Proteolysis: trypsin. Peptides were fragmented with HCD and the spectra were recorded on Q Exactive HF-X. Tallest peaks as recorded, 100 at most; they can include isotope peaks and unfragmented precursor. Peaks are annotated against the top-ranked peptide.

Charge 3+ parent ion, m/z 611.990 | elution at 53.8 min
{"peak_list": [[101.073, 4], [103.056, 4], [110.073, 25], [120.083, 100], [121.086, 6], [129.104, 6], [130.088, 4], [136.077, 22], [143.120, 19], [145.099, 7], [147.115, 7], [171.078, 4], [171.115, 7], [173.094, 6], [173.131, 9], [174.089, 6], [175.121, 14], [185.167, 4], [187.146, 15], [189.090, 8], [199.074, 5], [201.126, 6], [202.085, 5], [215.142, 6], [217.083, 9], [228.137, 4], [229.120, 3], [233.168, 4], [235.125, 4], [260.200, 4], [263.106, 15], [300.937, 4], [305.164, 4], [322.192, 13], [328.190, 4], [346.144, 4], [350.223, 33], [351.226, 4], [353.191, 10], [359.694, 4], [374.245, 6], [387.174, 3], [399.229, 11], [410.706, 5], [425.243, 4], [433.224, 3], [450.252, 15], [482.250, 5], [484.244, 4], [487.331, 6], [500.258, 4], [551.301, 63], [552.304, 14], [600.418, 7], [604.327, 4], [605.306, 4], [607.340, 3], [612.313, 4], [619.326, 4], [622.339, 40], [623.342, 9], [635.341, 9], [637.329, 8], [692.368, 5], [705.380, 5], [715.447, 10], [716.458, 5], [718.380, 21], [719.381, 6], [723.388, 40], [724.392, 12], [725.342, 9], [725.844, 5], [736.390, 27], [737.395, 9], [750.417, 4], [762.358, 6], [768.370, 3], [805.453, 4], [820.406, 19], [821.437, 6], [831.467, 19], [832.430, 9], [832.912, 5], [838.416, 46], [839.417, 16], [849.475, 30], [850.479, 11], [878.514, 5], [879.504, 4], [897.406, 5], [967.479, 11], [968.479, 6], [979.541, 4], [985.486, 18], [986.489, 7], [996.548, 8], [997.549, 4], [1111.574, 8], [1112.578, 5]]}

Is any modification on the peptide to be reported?
No, none to report.

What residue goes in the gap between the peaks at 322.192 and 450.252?
A gap of 128.060 fits glutamine (Q), residue mass 128.059.

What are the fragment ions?
101.073 -> imm. Q; 110.073 -> imm. H; 120.083 -> imm. F; 121.086 -> imm. F isotope; 145.099 -> int(TA-CO); 173.094 -> int(TA); 175.121 -> y1; 185.167 -> a2; 187.146 -> int(TL-CO); 189.090 -> int(DT-CO); 199.074 -> int(DT-H2O); 215.142 -> int(TL); 217.083 -> int(DT); 263.106 -> int(FD); 305.164 -> y2-NH3; 322.192 -> y2; 350.223 -> b3; 351.226 -> b3 isotope; 353.191 -> y6-H2O^2; 359.694 -> b7-H2O^2; 387.174 -> int(PGMT); 410.706 -> y7-H2O^2; 425.243 -> b8^2; 433.224 -> y3-NH3; 450.252 -> y3; 484.244 -> y8-H2O^2; 500.258 -> int(PGMTL); 551.301 -> y4; 552.304 -> y4 isotope; 604.327 -> y5-H2O; 622.339 -> y5; 623.342 -> y5 isotope; 635.341 -> b6; 705.380 -> y6-H2O; 718.380 -> b7-H2O; 719.381 -> b7-H2O isotope; 723.388 -> y6; 724.392 -> y6 isotope; 736.390 -> b7; 737.395 -> b7 isotope; 820.406 -> y7-H2O; 831.467 -> b8-H2O; 838.416 -> y7; 839.417 -> y7 isotope; 849.475 -> b8; 850.479 -> b8 isotope; 967.479 -> y8-H2O; 968.479 -> y8-H2O isotope; 985.486 -> y8; 986.489 -> y8 isotope; 996.548 -> b9; 997.549 -> b9 isotope; 1111.574 -> b10; 1112.578 -> b10 isotope

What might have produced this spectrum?
IVHPGMTLFDTATQFR
Reliability: 0.99
Further peaks fit a co-eluting peptide: NSLSHNLSTYDLLNIK, 3+, precursor 611.33. Ions: 147.115 -> y1; 202.085 -> b2; 260.200 -> y2; 374.245 -> y3; 487.331 -> y4; 600.418 -> y5; 715.447 -> y6; 878.514 -> y7